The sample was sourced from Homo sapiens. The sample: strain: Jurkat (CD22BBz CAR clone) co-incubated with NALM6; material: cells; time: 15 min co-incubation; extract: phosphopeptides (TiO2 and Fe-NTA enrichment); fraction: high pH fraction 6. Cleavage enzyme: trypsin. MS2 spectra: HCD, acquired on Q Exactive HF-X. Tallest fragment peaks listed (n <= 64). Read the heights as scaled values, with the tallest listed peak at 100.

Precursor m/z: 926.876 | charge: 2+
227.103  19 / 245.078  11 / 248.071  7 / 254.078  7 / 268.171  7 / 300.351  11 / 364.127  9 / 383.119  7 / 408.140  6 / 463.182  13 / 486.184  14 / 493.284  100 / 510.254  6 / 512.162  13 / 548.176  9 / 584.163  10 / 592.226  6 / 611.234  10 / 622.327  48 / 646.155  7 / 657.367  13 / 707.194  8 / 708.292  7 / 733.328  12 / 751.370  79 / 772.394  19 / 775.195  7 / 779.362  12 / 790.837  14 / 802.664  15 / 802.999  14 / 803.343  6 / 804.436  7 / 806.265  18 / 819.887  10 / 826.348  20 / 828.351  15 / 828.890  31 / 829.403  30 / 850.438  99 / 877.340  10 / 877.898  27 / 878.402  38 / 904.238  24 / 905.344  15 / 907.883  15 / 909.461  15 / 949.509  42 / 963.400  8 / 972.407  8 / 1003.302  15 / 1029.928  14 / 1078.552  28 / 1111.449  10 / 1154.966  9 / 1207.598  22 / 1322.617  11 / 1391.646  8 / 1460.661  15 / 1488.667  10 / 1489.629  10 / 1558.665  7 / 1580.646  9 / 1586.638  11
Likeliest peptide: VPS[Phospho]S[Phospho]DEEVVEEPQSR[Label:13C(6)] (99%)
Mods: phosphorylation on S3, phosphorylation on S4 and a heavy SILAC label on R15 | Formula: C63[13C]6H113N19O36P2 | Monoisotopic mass: 1851.7272 Da | Cleavages seen: 11 of 14 | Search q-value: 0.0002 | Taxon: Homo sapiens | Measured neutral mass: 1851.737 Da
Interpreted peaks:
227.103  internal EP
245.078  internal DE
268.171  y2
364.127  b3
493.284  y4
548.176  b5-H3PO4
622.327  y5
646.155  b5
751.370  y6
775.195  b6
806.265  b7-H3PO4
828.351  y14-H3PO4²⁺
850.438  y7
877.340  y14²⁺
904.238  b7
949.509  y8
1003.302  b8
1078.552  y9
1207.598  y10
1322.617  y11
1391.646  y12-H3PO4
1489.629  y12